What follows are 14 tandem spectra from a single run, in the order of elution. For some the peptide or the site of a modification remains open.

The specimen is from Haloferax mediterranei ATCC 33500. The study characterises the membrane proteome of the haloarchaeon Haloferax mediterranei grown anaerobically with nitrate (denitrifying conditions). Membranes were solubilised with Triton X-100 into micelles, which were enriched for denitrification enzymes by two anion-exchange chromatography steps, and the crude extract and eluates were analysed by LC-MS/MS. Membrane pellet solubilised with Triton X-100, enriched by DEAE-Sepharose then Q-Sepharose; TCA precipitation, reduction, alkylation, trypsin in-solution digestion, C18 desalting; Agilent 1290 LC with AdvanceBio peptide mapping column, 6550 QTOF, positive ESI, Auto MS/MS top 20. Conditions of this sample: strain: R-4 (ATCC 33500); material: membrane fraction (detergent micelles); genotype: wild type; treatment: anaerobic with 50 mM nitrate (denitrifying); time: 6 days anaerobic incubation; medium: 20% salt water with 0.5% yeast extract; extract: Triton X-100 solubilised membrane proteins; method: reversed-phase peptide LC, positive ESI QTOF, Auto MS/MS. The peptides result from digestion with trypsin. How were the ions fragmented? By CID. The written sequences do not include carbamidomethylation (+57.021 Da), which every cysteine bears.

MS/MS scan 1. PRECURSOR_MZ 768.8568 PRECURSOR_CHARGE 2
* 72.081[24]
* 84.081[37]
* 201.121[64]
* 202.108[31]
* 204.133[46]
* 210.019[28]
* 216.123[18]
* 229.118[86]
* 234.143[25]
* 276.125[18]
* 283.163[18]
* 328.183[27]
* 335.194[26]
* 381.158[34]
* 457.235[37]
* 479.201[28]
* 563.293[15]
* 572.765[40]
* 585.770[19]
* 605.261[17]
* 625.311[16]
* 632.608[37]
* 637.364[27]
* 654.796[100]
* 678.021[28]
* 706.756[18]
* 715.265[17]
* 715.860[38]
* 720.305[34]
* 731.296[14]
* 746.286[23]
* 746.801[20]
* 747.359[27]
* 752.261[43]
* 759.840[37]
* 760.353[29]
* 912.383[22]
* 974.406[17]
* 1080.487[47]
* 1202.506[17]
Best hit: VEVEPAPDDIDTSK + a sodium ion in place of a proton (+21.982 Da) (site open) (strong, 90%)
Precursor neutral mass: 1535.699 Da
Interpreted peaks:
m/z 654.796: y12++
m/z 229.118: b2+
m/z 201.121: a2+
m/z 1080.487: y10+
m/z 84.081: imm K-NH3
m/z 759.840: precursor-H2O++
m/z 457.235: b4+
m/z 760.353: precursor-NH3++
m/z 328.183: b3+
m/z 335.194: y3+
m/z 234.143: y2+
m/z 72.081: imm V
m/z 912.383: y8+
m/z 974.406: b9+
m/z 1202.506: b11+
m/z 605.261: y11++
m/z 625.311: b6+
m/z 563.293: y5+

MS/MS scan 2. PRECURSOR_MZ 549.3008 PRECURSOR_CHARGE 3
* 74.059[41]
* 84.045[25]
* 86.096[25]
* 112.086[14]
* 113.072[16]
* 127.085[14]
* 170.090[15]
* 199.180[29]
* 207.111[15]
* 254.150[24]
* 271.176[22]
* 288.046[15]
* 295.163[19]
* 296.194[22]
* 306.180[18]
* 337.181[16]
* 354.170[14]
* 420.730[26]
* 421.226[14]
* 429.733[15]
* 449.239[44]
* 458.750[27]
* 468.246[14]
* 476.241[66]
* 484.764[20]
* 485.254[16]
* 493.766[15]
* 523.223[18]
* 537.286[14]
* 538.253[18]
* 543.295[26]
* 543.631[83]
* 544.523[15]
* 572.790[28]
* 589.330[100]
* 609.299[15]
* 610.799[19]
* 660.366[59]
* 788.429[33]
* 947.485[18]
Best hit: VK[Carbamyl]TISQGTGAAIETAR (very weak, 35%); alternatively none of these (moderate, 65%)
Precursor neutral mass: 1644.881 Da
Interpreted peaks:
m/z 589.330: y5+
m/z 543.631: precursor-NH3+++
m/z 476.241: y4+
m/z 660.366: y6+
m/z 449.239: b9-H2O++
m/z 74.059: imm T
m/z 788.429: y8+
m/z 572.790: y12-NH3++
m/z 420.730: b8-H2O++
m/z 543.295: precursor-H2O+++
m/z 84.045: imm E-H2O
m/z 86.096: imm L/I
m/z 254.150: b2-NH3+
m/z 271.176: b2+
m/z 484.764: b10-H2O++
m/z 295.163: y5++
m/z 485.254: b10-NH3++
m/z 429.733: b8++
m/z 493.766: b10++
m/z 112.086: imm R-NH3
m/z 421.226: b8-NH3++
m/z 127.085: b2-H2O++

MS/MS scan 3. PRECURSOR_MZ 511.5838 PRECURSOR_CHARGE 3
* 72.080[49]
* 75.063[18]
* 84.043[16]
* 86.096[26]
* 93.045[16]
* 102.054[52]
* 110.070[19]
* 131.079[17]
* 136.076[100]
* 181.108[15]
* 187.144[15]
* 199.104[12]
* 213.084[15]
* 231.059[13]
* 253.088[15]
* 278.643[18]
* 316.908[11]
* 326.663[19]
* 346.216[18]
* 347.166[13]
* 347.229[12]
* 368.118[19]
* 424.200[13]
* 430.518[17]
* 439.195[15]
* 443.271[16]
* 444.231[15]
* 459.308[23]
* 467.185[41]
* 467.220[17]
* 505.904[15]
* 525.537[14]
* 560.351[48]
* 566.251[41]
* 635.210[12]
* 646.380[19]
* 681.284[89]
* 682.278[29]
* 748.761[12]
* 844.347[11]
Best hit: HDDVVDYETLK[Carbamyl]R (strong, 90%)
Chemical formula: C65H101N19O24; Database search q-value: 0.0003; Precursor neutral mass: 1531.730 Da
Interpreted peaks:
m/z 136.076: imm Y
m/z 681.284: b6+
m/z 102.054: imm E
m/z 72.080: imm V
m/z 560.351: y4+
m/z 566.251: b5+
m/z 467.185: b4+
m/z 86.096: imm L/I
m/z 459.308: y3+
m/z 368.118: b3+
m/z 110.070: imm H
m/z 346.216: y2+
m/z 84.043: imm E-H2O
m/z 253.088: b2+
m/z 505.904: precursor-NH3+++
m/z 231.059: int DD
m/z 844.347: b7+

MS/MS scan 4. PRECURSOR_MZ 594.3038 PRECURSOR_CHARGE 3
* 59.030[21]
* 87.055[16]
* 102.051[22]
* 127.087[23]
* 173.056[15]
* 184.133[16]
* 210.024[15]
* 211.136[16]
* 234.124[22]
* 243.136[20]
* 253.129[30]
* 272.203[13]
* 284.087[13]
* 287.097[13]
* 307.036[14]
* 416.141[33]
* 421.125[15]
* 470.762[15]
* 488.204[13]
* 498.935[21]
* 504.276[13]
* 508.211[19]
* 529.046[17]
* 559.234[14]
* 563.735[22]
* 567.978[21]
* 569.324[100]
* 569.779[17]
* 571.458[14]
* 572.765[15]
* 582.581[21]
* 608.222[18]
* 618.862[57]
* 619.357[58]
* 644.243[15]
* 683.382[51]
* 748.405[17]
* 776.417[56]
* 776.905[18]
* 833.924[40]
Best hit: [Carbamyl]-ADGEEVPRPLQASNVR (very weak, 35%); alternatively none of these (moderate, 65%)
Precursor neutral mass: 1779.890 Da
Interpreted peaks:
m/z 569.324: y10++
m/z 618.862: y11++
m/z 776.417: y14++
m/z 683.382: y12++
m/z 833.924: y15++
m/z 416.141: b4+
m/z 498.935: y13+++
m/z 87.055: a1+
m/z 644.243: b6+
m/z 287.097: b3+

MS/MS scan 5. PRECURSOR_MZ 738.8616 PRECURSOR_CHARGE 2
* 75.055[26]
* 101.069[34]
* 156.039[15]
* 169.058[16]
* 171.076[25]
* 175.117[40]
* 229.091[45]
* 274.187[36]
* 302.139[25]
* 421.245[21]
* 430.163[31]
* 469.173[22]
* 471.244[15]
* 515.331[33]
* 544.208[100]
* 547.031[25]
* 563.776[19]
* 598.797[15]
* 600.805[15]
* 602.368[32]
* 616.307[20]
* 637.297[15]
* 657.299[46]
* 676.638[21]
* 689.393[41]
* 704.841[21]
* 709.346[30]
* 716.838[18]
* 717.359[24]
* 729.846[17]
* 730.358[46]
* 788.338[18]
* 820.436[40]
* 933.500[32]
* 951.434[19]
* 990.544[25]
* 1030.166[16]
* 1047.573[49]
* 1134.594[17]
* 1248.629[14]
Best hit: [Carbamyl]-GQNSGGLMSSAGLVR (strong, 90%)
Chemical formula: C58H101N21O22S; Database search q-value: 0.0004; Precursor neutral mass: 1475.709 Da
Interpreted peaks:
m/z 544.208: b6+
m/z 1047.573: y11+
m/z 657.299: b7+
m/z 730.358: precursor-NH3++
m/z 229.091: b2+
m/z 689.393: y7+
m/z 175.117: y1+
m/z 820.436: y8+
m/z 274.187: y2+
m/z 515.331: y5+
m/z 602.368: y6+
m/z 430.163: b4+
m/z 990.544: y10+
m/z 469.173: b5-H2O+
m/z 616.307: y13-NH3++
m/z 788.338: b8+
m/z 1134.594: y12+
m/z 729.846: precursor-H2O++
m/z 1248.629: y13+

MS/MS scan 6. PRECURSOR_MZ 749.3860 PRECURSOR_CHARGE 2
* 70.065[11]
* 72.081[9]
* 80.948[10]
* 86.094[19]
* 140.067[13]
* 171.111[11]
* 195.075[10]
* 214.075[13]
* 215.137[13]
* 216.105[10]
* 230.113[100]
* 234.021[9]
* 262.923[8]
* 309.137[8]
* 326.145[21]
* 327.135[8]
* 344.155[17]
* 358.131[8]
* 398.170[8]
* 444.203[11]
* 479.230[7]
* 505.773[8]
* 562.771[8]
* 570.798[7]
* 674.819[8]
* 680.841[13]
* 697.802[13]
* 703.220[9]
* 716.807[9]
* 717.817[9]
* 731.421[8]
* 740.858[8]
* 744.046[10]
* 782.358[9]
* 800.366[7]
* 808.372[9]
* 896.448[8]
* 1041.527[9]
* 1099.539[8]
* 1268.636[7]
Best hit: LGADNIDTIAGINPN (moderate, 75%); alternatively none of these (very weak, 25%)
Precursor neutral mass: 1496.757 Da
Interpreted peaks:
m/z 230.113: y2+
m/z 326.145: y3-H2O+
m/z 86.094: imm L/I
m/z 344.155: y3+
m/z 215.137: int TI
m/z 171.111: b2+
m/z 444.203: int NIDT
m/z 70.065: imm P
m/z 1041.527: b11+
m/z 782.358: b8-H2O+
m/z 896.448: b9-NH3+
m/z 358.131: int GADN
m/z 327.135: y3-NH3+
m/z 740.858: precursor-NH3++
m/z 800.366: b8+
m/z 1268.636: b13+

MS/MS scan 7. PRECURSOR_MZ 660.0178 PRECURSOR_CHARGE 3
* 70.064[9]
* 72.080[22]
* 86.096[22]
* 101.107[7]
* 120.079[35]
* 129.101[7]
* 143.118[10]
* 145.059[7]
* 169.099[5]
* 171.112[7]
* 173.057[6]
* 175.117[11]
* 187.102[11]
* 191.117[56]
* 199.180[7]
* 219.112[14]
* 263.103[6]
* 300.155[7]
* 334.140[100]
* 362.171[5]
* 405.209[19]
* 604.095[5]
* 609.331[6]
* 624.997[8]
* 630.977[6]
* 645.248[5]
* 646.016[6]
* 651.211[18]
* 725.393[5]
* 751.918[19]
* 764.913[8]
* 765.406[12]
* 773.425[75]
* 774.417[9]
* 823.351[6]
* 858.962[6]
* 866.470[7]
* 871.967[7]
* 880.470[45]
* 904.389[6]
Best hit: not identified
Precursor neutral mass: 1977.032 Da

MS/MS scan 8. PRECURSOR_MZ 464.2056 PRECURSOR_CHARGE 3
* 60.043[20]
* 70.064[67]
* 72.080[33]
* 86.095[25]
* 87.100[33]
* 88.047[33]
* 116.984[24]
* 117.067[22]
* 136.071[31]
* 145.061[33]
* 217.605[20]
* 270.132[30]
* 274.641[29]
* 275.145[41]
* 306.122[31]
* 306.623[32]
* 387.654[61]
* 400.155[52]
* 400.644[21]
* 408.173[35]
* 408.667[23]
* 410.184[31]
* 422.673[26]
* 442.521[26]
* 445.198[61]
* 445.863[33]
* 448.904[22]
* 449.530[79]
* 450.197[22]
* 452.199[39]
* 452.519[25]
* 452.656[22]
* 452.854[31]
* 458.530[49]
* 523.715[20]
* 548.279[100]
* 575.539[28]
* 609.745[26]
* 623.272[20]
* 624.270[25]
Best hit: no confident match
Precursor neutral mass: 1389.595 Da

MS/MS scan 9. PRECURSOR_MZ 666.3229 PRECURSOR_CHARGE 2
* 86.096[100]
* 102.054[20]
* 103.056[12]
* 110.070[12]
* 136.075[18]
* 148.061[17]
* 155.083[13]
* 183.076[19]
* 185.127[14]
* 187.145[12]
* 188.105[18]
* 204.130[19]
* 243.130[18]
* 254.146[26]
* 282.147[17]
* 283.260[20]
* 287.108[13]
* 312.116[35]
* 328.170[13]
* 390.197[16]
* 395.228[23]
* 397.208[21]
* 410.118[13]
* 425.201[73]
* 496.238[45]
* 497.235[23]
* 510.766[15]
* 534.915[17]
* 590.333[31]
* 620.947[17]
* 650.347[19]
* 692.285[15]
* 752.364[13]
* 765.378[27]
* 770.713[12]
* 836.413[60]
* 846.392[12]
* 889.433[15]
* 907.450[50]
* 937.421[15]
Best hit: E[Dehydrated]AELAADFLGEGK (weak, 45%); alternatively EAE[Dehydrated]LAADFLGEGK (weak, 40%)
The fragments leave the site open.
Precursor neutral mass: 1330.631 Da
Interpreted peaks (first sequence):
m/z 86.096: imm L/I
m/z 425.201: b4+
m/z 836.413: y8+
m/z 907.450: y9+
m/z 496.238: b5+
m/z 312.116: b3+
m/z 765.378: y7+
m/z 397.208: a4+
m/z 102.054: imm E
m/z 650.347: y6+
m/z 183.076: b2+
m/z 390.197: y4+
m/z 510.766: y10++
m/z 889.433: y9-H2O+
m/z 185.127: int LA
m/z 155.083: a2+

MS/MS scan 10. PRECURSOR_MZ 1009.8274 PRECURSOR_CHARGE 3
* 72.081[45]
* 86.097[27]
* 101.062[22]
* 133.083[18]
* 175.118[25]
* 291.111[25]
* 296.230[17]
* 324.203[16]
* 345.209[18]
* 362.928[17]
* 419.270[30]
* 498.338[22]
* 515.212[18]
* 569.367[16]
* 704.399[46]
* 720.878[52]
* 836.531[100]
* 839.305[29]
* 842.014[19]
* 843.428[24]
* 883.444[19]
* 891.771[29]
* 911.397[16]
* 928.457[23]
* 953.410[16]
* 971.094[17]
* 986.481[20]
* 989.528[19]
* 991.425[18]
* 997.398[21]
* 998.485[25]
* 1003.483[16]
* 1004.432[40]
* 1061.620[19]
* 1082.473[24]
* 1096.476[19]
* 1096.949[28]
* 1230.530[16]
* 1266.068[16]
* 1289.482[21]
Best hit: IEDAAQGQTPEETLDAFESHPAVAPLIR plus a sodium ion in place of a proton (+21.982 Da), site not determined (weak, 40%); alternatively none of these (weak, 60%)
Precursor neutral mass: 3026.460 Da
Interpreted peaks:
m/z 836.531: y8+
m/z 704.399: y13++
m/z 72.081: imm V
m/z 86.097: imm L/I
m/z 175.118: y1+
m/z 498.338: y4+
m/z 1096.476: b20++
m/z 569.367: y5+

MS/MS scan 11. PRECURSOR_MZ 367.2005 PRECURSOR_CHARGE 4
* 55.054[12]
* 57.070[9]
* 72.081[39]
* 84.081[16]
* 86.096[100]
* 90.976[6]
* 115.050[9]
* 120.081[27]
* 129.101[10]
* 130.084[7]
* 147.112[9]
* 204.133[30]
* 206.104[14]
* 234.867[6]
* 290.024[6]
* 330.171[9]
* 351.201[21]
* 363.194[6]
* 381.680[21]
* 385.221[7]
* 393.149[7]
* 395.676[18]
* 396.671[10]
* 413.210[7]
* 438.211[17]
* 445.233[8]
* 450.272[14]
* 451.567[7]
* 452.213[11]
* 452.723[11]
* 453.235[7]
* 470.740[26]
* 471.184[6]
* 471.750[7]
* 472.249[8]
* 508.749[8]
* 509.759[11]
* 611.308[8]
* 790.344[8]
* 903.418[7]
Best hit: LGGNALPELIVFGK + a potassium ion in place of a proton (+37.956 Da) (site open) (strong, 90%)
Precursor neutral mass: 1464.773 Da
Interpreted peaks:
m/z 86.096: imm L/I
m/z 72.081: imm V
m/z 204.133: y2+
m/z 120.081: imm F
m/z 470.740: y8++
m/z 351.201: y3+
m/z 84.081: imm K-NH3
m/z 450.272: y4+
m/z 129.101: y1-H2O+
m/z 147.112: y1+
m/z 115.050: int GG
m/z 611.308: y11-NH3++
m/z 790.344: b8+
m/z 413.210: b5+
m/z 903.418: b9+
m/z 130.084: y1-NH3+

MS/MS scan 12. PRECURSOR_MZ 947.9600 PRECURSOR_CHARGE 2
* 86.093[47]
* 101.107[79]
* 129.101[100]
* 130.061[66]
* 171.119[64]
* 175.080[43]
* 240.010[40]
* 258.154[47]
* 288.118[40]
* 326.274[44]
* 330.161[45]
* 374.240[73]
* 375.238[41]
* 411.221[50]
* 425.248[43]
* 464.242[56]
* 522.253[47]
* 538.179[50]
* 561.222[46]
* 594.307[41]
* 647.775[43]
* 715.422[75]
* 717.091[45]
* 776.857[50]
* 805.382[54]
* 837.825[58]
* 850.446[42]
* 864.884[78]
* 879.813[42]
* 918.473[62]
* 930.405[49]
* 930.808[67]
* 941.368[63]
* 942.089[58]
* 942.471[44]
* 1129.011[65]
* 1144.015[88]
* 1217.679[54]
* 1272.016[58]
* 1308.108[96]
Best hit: VWDDALEDVDLLDVGAK and a sodium ion in place of a proton (+21.982 Da), position not fixed by the fragments (very weak, 30%); alternatively none of these (moderate, 70%)
Precursor neutral mass: 1893.905 Da
Interpreted peaks:
m/z 129.101: y1-H2O+
m/z 101.107: imm K
m/z 715.422: y7+
m/z 374.240: y4+
m/z 805.382: y15++
m/z 86.093: imm L/I

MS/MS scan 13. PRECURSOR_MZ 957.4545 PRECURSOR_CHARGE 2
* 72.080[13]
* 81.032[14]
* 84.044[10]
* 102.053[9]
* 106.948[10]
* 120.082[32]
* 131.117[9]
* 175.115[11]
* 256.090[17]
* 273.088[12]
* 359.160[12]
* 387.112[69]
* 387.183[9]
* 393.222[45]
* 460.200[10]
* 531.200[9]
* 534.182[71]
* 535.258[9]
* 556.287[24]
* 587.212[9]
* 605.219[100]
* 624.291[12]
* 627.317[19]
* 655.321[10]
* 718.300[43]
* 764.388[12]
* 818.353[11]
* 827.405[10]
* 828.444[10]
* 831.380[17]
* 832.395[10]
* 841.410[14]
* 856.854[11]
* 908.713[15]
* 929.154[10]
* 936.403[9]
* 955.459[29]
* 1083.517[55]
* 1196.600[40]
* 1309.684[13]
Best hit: [Formyl]-GDADFALIQNDVAYFAR (strong, 85%); alternatively none of these (very weak, 15%)
Chemical formula: C86H124N22O28; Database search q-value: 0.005; Precursor neutral mass: 1912.894 Da
Interpreted peaks:
m/z 605.219: b6+
m/z 534.182: b5+
m/z 387.112: b4+
m/z 1083.517: y9+
m/z 393.222: y3+
m/z 718.300: b7+
m/z 1196.600: y10+
m/z 120.082: imm F
m/z 955.459: y8+
m/z 556.287: y4+
m/z 627.317: y5+
m/z 831.380: b8+
m/z 841.410: y7+
m/z 72.080: imm V
m/z 1309.684: y11+
m/z 764.388: y13++
m/z 175.115: y1+
m/z 84.044: imm Q-NH3
m/z 587.212: b6-H2O+

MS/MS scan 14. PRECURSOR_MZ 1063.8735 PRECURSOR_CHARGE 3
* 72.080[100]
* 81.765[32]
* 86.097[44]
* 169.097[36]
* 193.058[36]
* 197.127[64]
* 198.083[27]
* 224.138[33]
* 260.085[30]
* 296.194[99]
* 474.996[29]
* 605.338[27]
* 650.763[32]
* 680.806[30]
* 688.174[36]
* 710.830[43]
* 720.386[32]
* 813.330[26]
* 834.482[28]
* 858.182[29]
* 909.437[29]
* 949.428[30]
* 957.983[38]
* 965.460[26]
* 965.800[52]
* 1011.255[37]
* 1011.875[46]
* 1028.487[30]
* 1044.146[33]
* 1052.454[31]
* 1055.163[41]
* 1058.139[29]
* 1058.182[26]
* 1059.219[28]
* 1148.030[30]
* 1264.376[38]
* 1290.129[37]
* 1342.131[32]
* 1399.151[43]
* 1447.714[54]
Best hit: no reliable match
Precursor neutral mass: 3188.599 Da